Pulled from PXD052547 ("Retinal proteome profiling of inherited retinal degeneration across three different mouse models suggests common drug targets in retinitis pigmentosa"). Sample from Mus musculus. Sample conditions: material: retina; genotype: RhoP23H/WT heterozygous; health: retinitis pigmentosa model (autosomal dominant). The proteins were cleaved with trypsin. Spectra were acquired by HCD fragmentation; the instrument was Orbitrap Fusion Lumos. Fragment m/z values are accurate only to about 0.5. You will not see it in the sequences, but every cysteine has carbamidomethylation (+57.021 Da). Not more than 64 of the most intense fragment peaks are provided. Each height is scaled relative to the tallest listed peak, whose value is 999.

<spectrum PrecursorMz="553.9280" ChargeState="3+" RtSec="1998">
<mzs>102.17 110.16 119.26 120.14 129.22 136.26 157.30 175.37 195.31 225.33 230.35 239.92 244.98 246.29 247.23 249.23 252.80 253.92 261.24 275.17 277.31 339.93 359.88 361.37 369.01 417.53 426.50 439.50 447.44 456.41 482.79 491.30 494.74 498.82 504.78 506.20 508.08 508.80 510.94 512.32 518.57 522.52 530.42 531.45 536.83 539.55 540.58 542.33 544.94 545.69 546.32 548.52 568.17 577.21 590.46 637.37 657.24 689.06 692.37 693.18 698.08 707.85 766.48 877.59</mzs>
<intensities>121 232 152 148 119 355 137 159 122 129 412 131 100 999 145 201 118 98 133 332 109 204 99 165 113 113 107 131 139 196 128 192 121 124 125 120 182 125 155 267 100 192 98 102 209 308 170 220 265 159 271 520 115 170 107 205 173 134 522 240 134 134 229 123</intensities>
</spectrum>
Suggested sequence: none found
Measured neutral mass: 1658.762 Da